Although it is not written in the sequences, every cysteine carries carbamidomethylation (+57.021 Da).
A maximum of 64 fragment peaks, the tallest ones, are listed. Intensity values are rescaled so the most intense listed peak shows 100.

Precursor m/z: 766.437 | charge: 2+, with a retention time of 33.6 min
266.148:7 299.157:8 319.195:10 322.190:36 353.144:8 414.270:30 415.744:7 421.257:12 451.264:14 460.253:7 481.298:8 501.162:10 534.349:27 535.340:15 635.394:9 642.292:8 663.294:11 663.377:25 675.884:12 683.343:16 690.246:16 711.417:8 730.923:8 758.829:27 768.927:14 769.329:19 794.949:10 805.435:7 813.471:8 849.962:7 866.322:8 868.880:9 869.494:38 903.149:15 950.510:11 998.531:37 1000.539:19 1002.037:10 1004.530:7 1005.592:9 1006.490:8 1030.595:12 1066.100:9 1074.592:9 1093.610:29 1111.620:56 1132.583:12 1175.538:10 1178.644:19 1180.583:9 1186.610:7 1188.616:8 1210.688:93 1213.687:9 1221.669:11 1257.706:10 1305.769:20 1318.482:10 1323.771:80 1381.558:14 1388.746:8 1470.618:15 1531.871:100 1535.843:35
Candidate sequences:
1. AHLVIEGTFIYLR - very strong, 99%
Modified residues: none; Calculated mass: 1530.8558 Da; Share of listed intensity explained: 52%; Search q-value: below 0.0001; Source protein: Collagen alpha-1(XV) chain (COL15A1, P39059); Position in protein: 1148-1160; Precursor neutral mass: 1530.859 Da
Peak annotations:
b3+ 322.190
b4+ 421.257
y3+ 451.264
b5+ 534.349
a6+ 635.394
b6+ 663.377
y5+ 711.417
y12++ 730.923
y7+ 869.494
b9-H2O+ 950.510
y8+ 998.531
y9-H2O+ 1093.610
y9+ 1111.620
y10+ 1210.688
y11-H2O+ 1305.769
y11+ 1323.771
parent+ 1531.871

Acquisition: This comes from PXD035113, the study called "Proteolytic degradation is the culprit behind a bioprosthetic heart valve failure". Sample organism: Homo sapiens. The protease used was trypsin. The measurements were made on maXis.